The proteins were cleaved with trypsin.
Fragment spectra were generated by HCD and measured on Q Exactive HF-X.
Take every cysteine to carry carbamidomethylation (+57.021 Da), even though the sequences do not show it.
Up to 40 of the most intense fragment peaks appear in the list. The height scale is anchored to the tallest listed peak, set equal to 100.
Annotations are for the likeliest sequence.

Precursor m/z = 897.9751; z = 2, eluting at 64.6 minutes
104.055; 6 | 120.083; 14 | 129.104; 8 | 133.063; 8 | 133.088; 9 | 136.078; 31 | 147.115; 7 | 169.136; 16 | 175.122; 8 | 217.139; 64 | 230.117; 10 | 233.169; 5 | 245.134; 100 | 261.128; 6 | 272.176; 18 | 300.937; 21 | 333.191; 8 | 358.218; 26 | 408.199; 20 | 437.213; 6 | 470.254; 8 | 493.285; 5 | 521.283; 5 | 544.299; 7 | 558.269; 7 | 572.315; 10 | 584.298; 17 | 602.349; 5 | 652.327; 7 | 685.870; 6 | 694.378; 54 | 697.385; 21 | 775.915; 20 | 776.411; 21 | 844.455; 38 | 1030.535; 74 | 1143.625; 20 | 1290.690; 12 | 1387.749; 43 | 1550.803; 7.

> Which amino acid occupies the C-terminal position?
It is arginine (R).

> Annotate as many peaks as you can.
175.122 y1+ +R, 333.191 y3+ +SA, 470.254 y4+ +H, 584.298 y5+ +N, 697.385 y6+ +L, 844.455 y7+ +F, 1030.535 y8+ +W, 1143.625 y9+ +I, 572.315 y9++, 1290.690 y10+ +F, 1387.749 y11+ +P, 694.378 y11++, 1550.803 y12+ +Y, 775.915 y12++, 245.134 b2+ +IM, 408.199 b3+ +Y, 652.327 b5+ +PF, 685.870 y11-NH3++, 217.139 a2+, 261.128 int(YP), 358.218 int(PFI), 521.283 int(YPFI), 544.299 int(PFIW), 104.055 M immonium, 120.083 F immonium, 136.078 Y immonium, 776.411 y12++ isotope

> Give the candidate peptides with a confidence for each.
IMYPFIWFLNHSAR
Probability correct: 99%

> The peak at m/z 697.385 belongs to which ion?
That's y6+ at m/z 697.385, in other words the last 6 residues (LNHSAR), charge 1+.